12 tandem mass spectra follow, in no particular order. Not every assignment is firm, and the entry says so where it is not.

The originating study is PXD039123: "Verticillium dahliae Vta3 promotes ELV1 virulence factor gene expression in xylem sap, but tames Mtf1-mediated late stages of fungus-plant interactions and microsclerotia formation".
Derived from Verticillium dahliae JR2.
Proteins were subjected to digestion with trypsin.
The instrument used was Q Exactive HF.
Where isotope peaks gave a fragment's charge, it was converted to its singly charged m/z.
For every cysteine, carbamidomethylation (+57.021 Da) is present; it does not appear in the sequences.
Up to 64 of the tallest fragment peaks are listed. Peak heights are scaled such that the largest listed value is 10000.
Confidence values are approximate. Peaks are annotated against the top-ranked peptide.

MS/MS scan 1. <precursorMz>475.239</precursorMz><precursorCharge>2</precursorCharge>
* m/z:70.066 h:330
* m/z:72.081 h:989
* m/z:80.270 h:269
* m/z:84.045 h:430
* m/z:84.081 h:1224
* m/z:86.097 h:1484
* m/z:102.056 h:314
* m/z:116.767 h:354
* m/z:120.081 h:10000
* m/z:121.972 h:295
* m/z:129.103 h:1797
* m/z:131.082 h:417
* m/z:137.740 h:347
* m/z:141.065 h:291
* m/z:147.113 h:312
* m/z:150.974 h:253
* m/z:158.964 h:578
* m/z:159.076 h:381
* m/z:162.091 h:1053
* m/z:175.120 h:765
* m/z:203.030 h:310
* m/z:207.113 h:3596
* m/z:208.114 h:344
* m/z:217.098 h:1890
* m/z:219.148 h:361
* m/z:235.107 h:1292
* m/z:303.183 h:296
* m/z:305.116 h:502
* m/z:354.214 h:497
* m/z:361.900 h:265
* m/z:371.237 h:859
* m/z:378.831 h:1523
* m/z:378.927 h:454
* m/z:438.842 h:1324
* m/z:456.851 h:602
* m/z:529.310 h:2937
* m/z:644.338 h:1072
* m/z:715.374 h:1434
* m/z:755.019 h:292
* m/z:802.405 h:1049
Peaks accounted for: Imm-P (70.066), Imm-V (72.081), Imm-F (120.081), SA-CO internal (131.082), SA-H2O internal (141.065), SA internal (159.076), y1 (175.120), a2 (207.113), a2 13C (208.114), b2-H2O (217.098), b2 (235.107), y3-NH3 (354.214), y3 (371.237), y5 (529.310), y6 (644.338), y7 (715.374), y8 (802.405)
Suggested sequence: FSADGTPVR
Estimated confidence: firm
Elemental formula: C41H64N12O14
Calculated mass: 948.4665 Da
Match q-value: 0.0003
Observed mass: 948.463 Da
Residues the ladder does not order: G5-T6, P7-V8

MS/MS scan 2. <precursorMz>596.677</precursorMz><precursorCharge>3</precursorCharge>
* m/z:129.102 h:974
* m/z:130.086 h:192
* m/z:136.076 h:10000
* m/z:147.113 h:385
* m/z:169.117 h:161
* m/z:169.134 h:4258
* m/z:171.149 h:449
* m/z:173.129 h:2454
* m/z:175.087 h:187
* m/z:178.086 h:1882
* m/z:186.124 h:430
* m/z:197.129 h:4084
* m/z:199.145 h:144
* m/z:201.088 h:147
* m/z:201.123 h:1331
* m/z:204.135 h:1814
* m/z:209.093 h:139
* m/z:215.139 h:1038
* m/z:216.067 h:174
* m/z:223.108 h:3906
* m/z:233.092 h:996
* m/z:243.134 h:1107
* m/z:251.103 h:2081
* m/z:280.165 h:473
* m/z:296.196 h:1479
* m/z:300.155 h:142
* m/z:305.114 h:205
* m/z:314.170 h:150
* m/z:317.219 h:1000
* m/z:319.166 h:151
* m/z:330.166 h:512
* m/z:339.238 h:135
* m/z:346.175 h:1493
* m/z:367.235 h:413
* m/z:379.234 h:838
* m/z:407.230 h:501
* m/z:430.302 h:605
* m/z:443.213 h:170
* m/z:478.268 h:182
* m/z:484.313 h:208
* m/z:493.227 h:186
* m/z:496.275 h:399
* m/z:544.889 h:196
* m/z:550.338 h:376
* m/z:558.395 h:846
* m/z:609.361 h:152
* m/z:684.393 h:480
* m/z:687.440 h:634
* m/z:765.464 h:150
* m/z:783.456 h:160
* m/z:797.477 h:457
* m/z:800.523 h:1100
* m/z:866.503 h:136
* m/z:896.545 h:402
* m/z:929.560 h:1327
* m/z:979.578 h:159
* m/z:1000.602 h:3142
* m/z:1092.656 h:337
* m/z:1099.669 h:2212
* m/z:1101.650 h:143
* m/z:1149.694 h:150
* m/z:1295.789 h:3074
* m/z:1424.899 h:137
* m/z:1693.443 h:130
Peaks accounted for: y1-H2O (129.102), y1-NH3 (130.086), Imm-Y (136.076), y1 (147.113), PV-CO internal (169.134), VV-CO internal (171.149), SL-CO internal (173.129), y2-H2O (186.124), PV internal (197.129), VV internal (199.145), AE internal (201.088), SL internal (201.123), y2 (204.135), LE-CO internal (215.139), a2 (223.108), b2-H2O (233.092), LE internal (243.134), b2 (251.103), PVV internal (296.196), VAE internal (300.155), AEL internal (314.170), y3 (317.219), SLE internal (330.166), b3-H2O (346.175), PVVA internal (367.235), y4 (430.302), AELE internal (443.213), LEKL internal (484.313), b4 (493.227), PVVAE internal (496.275), y10(2+) (550.338), y5 (558.395), PVVAEL internal (609.361), y6 (687.440), y7 (800.523), y8 (929.560), y9 (1000.602), y10 (1099.669), y12 (1295.789)
Suggested sequence: YSLEPVVAELEKLLGK
Estimated confidence: firm
Elemental formula: C83H138N18O25
Calculated mass: 1787.0081 Da
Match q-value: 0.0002
Observed mass: 1787.009 Da
Residues the ladder does not order: Y1-S2, L3-E4, P5-V6

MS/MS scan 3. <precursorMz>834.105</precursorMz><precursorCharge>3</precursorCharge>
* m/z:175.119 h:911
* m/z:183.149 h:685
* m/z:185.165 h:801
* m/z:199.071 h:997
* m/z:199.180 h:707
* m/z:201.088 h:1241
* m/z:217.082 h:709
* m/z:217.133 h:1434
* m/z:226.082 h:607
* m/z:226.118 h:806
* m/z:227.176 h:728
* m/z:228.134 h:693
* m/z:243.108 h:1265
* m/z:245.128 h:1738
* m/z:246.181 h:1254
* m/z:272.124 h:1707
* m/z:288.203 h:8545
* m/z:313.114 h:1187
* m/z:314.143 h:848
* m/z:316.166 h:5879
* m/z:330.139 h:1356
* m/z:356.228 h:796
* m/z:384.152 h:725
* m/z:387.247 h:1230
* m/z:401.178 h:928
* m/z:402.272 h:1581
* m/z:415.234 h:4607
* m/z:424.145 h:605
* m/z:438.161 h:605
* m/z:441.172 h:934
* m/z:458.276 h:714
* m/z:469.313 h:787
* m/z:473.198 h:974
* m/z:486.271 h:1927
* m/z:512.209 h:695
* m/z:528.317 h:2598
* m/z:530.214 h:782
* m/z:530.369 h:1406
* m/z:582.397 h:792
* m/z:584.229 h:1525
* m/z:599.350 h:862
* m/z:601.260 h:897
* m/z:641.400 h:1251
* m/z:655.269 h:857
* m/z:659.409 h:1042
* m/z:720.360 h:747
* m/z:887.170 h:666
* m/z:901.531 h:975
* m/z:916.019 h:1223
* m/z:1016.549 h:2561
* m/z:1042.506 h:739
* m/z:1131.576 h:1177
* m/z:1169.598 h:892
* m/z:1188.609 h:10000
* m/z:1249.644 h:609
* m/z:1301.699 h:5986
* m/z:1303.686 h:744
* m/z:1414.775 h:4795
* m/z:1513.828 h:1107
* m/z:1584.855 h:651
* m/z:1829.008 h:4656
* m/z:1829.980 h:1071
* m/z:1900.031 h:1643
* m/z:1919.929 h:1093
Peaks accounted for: ES-H2O internal (199.071), IL-CO internal (199.180), AE internal (201.088), ES internal (217.082), PF-CO internal (217.133), IL internal (227.176), NQ internal (243.108), PF internal (245.128), y2 (246.181), b3 (272.124), NQA internal (314.143), APF internal (316.166), SNQ internal (330.139), SNQA internal (401.178), y4 (402.272), PFAV internal (415.234), b5 (473.198), PFAVI internal (528.317), y5 (530.369), b6-NH3 (584.229), b6 (601.260), y6-H2O (641.400), b7-NH3 (655.269), y6 (659.409), y8 (901.531), y9 (1016.549), y10 (1131.576), y11 (1188.609), y12 (1301.699), y13 (1414.775), y14 (1513.828), y15 (1584.855), y17 (1829.008), y18 (1900.031)
Suggested sequence: AAESNQAPFAVILGDDEIEKGVVK
Estimated confidence: firm
Elemental formula: C110H178N28O38
Calculated mass: 2499.2857 Da
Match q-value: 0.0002
Source protein: Histidine--tRNA ligase, mitochondrial (BJF96_g4723, A0A2J8F0I2)
Protein positions: 430-453
Observed mass: 2499.293 Da
Residues the ladder does not order: A1-E3, S4-N5, P8-F9, E17-I18, G21-V22, V23-K24

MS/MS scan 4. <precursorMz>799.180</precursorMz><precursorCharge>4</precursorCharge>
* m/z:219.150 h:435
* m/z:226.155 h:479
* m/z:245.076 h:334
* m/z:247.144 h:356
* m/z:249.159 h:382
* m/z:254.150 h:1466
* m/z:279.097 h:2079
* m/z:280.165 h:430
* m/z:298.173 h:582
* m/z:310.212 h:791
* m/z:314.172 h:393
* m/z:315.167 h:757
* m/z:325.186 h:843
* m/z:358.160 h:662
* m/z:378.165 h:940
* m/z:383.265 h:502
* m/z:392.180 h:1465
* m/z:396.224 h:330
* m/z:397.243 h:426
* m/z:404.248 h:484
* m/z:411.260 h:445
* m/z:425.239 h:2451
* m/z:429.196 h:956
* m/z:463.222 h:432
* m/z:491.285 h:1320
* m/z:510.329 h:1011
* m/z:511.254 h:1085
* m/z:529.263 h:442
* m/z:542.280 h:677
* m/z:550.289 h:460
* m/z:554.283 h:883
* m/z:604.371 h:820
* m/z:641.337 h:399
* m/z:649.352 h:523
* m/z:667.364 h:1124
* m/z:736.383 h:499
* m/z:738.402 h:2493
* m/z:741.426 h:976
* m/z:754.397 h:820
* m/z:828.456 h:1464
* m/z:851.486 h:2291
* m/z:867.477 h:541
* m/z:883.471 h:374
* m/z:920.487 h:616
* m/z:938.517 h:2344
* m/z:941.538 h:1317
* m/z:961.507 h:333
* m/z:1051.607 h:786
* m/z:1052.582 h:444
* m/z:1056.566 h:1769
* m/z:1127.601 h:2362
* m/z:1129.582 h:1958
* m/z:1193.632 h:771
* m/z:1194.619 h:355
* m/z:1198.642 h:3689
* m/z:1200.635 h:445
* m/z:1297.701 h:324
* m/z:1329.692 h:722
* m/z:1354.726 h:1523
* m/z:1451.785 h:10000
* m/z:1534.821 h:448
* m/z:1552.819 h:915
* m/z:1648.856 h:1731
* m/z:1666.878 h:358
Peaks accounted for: DE internal (245.076), PGV internal (254.150), YD internal (279.097), b3-H2O (280.165), b3 (298.173), PLV internal (310.212), ELA internal (314.172), VNT internal (315.167), PGVA internal (325.186), DEL internal (358.160), YDV internal (378.165), a4 (383.265), LYD internal (392.180), PGVAA internal (396.224), SPLV internal (397.243), y4 (404.248), b4 (411.260), PLVD internal (425.239), DELA internal (429.196), y5 (491.285), b5 (510.329), PLVDE internal (554.283), y6 (604.371), y13(2+) (649.352), PLVDEL internal (667.364), b7-H2O (736.383), y7 (741.426), b7 (754.397), y8 (828.456), b8 (867.477), y18(2+) (883.471), b9 (938.517), y9 (941.538), b10 (1051.607), y10 (1056.566), y11 (1127.601), y12 (1198.642), y13 (1297.701), b12 (1329.692), y14 (1354.726), y15 (1451.785), y16-H2O (1534.821), y16 (1552.819), y17-H2O (1648.856), y17 (1666.878)
Suggested sequence: LSPLVDELALYDVVNTPGVAADLSHISSVAK
Estimated confidence: firm
Elemental formula: C143H233N35O47
Calculated mass: 3192.6918 Da
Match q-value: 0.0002
Observed mass: 3192.691 Da
Residues the ladder does not order: L1-P3, D6-E7, Y11-D12, S28-K31

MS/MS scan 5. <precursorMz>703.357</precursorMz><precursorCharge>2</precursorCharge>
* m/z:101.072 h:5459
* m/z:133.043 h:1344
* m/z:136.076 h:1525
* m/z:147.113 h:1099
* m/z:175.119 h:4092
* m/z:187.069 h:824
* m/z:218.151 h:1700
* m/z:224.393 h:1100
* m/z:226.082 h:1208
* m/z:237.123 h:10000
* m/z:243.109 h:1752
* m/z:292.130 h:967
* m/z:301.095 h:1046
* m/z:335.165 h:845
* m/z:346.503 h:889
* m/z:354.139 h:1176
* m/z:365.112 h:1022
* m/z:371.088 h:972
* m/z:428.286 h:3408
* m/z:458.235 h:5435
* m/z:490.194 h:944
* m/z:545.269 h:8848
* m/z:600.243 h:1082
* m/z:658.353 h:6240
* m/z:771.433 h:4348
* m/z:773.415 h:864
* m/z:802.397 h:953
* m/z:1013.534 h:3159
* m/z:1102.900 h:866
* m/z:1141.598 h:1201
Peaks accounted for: Imm-Q (101.072), Imm-Y (136.076), y1 (175.119), a2 (237.123), QN internal (243.109), YQ internal (292.130), y4 (458.235), b4-NH3 (490.194), y5 (545.269), y6 (658.353), y7 (771.433), y9 (1013.534), y10 (1141.598)
Suggested sequence: TYQNQILSPGER
Estimated confidence: firm
Elemental formula: C60H96N18O21
Calculated mass: 1404.6997 Da
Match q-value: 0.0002
Source protein: Vesicular-fusion protein SEC18 (BJF96_g476, A0A2J8CH94)
Protein positions: 226-237
Observed mass: 1404.699 Da
Residues the ladder does not order: T1-Y2, N4-Q5, P9-E11

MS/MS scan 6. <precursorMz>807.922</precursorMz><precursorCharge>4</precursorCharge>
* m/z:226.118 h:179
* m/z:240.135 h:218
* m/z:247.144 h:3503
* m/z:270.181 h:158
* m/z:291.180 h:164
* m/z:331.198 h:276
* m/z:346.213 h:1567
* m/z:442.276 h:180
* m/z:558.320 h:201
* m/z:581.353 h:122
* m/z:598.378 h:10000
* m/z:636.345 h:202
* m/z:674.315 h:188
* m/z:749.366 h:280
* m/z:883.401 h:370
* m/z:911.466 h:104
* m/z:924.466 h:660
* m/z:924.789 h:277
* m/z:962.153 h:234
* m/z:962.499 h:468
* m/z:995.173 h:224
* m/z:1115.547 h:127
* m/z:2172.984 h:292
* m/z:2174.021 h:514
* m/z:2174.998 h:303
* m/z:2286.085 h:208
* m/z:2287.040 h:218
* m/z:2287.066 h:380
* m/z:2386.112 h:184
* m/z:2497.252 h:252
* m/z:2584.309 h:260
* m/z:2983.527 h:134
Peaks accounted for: b2 (247.144), VLG internal (270.181), y5-NH3(2+) (291.180), b3 (346.213), y5-NH3 (581.353), y5 (598.378), y12(2+) (636.345), y9-NH3 (911.466), y24 (2584.309)
Suggested sequence: VFVLGESGIEDELRAENVPFVGGTDPGLRR
Estimated confidence: tentative
Observed mass: 3227.659 Da

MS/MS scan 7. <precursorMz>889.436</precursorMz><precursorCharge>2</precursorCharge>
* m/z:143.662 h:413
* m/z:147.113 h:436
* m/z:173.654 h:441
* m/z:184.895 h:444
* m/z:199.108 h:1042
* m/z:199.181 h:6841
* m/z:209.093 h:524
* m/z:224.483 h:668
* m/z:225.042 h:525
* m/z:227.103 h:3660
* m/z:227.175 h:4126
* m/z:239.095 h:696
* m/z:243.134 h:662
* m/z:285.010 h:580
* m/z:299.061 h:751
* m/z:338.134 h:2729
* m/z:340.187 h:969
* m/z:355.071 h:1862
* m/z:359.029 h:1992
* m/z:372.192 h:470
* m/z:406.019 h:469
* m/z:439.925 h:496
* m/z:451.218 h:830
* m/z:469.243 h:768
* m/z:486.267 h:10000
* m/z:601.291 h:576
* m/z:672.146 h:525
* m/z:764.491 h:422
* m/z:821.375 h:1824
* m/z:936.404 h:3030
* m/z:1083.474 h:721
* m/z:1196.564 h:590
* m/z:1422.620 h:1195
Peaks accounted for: y1 (147.113), EP-CO internal (199.108), a2 (199.181), EP-H2O internal (209.093), EP internal (227.103), b2 (227.175), IE internal (243.134), IEP internal (340.187), y4-NH3 (469.243), y4 (486.267), y5 (601.291), y7 (821.375), y8 (936.404), y9 (1083.474), y10 (1196.564)
Suggested sequence: LIEPELFDGYDPNQK
Estimated confidence: firm
Elemental formula: C81H120N18O27
Calculated mass: 1776.8570 Da
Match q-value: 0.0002
Observed mass: 1776.857 Da
Residues the ladder does not order: E3-E5, G9-Y10, P12-Q14

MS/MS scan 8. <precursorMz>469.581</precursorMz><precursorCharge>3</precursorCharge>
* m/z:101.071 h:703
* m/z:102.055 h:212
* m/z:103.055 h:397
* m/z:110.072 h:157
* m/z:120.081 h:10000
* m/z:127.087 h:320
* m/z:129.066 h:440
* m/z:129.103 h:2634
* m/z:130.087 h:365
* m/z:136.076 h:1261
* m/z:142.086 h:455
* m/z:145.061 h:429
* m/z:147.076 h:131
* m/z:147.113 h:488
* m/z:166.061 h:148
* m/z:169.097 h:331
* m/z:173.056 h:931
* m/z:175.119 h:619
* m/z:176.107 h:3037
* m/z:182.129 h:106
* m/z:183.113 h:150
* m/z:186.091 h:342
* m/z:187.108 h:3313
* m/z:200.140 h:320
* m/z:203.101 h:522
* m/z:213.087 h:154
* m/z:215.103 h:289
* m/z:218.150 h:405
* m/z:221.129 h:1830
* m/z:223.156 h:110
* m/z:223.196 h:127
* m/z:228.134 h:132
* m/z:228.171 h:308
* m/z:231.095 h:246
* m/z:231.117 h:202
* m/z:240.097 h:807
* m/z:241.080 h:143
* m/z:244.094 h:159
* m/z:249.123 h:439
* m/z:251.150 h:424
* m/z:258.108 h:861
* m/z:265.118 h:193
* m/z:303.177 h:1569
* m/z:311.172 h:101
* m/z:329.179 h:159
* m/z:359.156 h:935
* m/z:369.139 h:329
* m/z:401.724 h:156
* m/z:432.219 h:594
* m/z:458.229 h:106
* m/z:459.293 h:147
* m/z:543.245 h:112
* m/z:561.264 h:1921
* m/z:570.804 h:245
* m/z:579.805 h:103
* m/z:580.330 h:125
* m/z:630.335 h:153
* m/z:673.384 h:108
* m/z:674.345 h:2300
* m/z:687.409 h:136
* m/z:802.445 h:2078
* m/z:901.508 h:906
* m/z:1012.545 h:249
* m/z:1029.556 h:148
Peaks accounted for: Imm-Q (101.071), Imm-E (102.055), Imm-F (120.081), y1 (175.119), QV-CO internal (200.140), a2 (221.129), QV internal (228.134), VK internal (228.171), b2-H2O (231.117), EQ-H2O internal (240.097), b2 (249.123), EQ internal (258.108), y2 (303.177), TEQ internal (359.156), y6(2+) (401.724), y3 (432.219), y4-H2O (543.245), y4 (561.264), y9-H2O(2+) (570.804), y9(2+) (579.805), y10(2+) (630.335), y5 (674.345), y6 (802.445), y7 (901.508), y8-NH3 (1012.545), y8 (1029.556)
Suggested sequence: FTEQVKIEEQR
Estimated confidence: firm
Elemental formula: C61H99N17O21
Calculated mass: 1405.7201 Da
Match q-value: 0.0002
Source protein: Septin-type G domain-containing protein (BJF96_g1481, A0A2J8FKX2)
Protein positions: 329-339
Observed mass: 1405.721 Da
Residues the ladder does not order: none

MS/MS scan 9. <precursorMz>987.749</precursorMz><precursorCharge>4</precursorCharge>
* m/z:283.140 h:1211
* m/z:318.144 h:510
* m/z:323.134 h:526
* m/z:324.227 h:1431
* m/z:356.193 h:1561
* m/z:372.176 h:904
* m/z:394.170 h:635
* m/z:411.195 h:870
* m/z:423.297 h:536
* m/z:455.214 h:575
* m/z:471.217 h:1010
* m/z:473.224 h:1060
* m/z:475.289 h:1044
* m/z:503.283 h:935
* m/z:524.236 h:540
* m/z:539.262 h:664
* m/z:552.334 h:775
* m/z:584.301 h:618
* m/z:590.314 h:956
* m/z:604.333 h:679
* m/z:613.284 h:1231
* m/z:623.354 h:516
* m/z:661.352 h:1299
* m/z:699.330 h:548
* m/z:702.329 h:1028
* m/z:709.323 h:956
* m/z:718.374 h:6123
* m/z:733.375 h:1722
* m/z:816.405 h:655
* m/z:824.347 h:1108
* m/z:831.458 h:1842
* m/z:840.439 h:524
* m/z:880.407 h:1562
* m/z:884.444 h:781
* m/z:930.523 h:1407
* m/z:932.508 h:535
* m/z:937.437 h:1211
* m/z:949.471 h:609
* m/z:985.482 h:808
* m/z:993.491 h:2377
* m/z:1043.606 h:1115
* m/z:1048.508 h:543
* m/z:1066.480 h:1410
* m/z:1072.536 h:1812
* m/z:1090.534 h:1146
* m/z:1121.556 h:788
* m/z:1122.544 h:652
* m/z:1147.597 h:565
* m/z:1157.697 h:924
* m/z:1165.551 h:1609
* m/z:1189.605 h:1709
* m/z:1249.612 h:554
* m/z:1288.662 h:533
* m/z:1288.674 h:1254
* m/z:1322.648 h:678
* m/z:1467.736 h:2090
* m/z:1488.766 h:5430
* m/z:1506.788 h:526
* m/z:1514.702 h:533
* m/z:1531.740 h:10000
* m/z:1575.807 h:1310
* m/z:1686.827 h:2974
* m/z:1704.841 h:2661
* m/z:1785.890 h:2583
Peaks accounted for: PNA internal (283.140), b3 (356.193), PNAQ internal (411.195), b4 (471.217), y4 (475.289), b10-H2O(2+) (539.262), b5 (584.301), y5 (604.333), PNLNLA internal (623.354), b6 (699.330), y12-NH3(2+) (709.323), b13(2+) (718.374), y6 (733.375), y7-CH4SO (816.405), y7 (880.407), b8 (884.444), y8 (993.491), y9 (1121.556), y10 (1249.612), b12 (1322.648), y13-CH4SO (1467.736), b14-H2O (1488.766), b14 (1506.788), y13-NH3 (1514.702), y13 (1531.740), b15-H2O (1575.807), b32-NH3(2+) (1785.890)
Suggested sequence: NQLDLDGKPNLNLASFVSTFLEPNAQQLM(+15.99)EENLTK
Estimated confidence: good
Elemental formula: C172H275N45O59S
Calculated mass: 3946.9622 Da
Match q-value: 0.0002
Observed mass: 3946.967 Da
Residues the ladder does not order: N1-L3, G7-K8, P9-N12, S15-E22, P23-A25, N32-K35

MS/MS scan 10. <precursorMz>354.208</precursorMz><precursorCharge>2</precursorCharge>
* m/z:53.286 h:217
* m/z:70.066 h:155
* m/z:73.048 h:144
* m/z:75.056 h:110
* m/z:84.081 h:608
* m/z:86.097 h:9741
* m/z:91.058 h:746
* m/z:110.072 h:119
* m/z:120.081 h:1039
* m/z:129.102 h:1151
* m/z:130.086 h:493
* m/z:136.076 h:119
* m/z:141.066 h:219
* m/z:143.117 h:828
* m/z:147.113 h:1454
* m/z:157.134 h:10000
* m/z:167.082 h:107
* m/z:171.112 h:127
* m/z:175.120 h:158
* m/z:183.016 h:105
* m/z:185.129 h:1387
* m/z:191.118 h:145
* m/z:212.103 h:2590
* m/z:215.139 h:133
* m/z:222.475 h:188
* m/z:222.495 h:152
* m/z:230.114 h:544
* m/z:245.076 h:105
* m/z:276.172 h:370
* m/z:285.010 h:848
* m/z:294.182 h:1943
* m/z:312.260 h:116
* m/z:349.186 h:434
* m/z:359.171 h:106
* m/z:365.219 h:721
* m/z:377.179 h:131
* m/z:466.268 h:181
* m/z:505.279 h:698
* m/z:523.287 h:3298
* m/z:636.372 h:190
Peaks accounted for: Imm-K-NH3 (84.081), Imm-L/I (86.097), Imm-F (120.081), y1-H2O (129.102), y1-NH3 (130.086), LG-CO internal (143.117), y1 (147.113), a2 (157.134), LG internal (171.112), b2 (185.129), GTA-H2O internal (212.103), GTA internal (230.114), y2-H2O (276.172), y2 (294.182), y3 (365.219), GTAF internal (377.179), y4 (466.268), y5-H2O (505.279), y5 (523.287), y6 (636.372)
Suggested sequence: ALGTAFK
Estimated confidence: good
Elemental formula: C33H54N8O9
Calculated mass: 706.4014 Da
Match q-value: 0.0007
Observed mass: 706.401 Da
Residues the ladder does not order: none

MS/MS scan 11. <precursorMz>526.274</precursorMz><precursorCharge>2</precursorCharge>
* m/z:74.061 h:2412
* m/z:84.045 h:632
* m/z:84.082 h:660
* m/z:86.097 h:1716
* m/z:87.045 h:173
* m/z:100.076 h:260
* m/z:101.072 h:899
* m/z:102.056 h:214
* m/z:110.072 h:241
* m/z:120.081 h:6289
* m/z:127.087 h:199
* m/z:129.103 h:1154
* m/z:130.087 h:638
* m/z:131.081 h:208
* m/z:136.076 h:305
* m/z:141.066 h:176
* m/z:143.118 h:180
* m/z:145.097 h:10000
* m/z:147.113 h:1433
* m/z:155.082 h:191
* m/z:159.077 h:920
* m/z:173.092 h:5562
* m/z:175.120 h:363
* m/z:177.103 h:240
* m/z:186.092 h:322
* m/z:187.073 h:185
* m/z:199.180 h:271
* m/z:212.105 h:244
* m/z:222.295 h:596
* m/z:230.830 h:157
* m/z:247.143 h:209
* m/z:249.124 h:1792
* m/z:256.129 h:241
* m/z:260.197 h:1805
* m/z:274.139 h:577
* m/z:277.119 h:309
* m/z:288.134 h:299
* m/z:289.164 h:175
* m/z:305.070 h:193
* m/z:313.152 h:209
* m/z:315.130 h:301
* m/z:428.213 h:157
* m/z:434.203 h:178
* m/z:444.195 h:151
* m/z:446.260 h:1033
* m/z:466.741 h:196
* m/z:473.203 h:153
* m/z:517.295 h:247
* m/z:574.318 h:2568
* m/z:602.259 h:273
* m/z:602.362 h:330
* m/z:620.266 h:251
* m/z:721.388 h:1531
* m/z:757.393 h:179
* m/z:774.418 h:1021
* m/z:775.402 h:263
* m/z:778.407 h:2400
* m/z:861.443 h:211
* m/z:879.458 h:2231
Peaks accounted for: a1 (74.061), Imm-E-H2O (84.045), Imm-K-NH3 (84.082), Imm-L/I (86.097), Imm-E (102.056), Imm-F (120.081), y1-H2O (129.103), y1-NH3 (130.087), TG-CO internal (131.081), TG-H2O internal (141.066), a2 (145.097), y1 (147.113), b2-H2O (155.082), TG internal (159.077), b2 (173.092), GE internal (187.073), b3-H2O (256.129), y2 (260.197), b3 (274.139), b4-H2O (313.152), GAGE internal (315.130), y4 (446.260), y10-H2O(2+) (466.741), y5 (517.295), y6 (574.318), y7 (721.388), y8 (778.407), y9-H2O (861.443), y9 (879.458)
Suggested sequence: TATGFGAGEIK
Estimated confidence: firm
Elemental formula: C46H74N12O16
Calculated mass: 1050.5346 Da
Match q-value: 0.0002
Observed mass: 1050.533 Da
Residues the ladder does not order: T1-A2, G8-E9

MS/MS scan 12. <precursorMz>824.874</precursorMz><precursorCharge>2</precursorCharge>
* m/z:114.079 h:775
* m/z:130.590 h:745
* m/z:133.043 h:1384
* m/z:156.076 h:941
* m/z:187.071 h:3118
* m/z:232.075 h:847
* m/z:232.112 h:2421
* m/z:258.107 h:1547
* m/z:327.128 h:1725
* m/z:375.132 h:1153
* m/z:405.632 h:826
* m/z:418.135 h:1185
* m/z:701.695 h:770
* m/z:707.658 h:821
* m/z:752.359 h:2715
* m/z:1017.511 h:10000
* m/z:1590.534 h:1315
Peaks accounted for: Imm-C(cam) (133.043), y1 (156.076), b2 (187.071), AC internal (232.075), b3 (258.107), CVD internal (375.132), b4 (418.135), y7 (752.359), y10 (1017.511)
Suggested sequence: DAACVDPPAPVNASQH
Estimated confidence: good
Elemental formula: C68H105N21O25S
Calculated mass: 1647.7311 Da
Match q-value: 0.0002
Observed mass: 1647.733 Da
Residues the ladder does not order: D1-A2, V5-D6, P7-A9, P10-Q15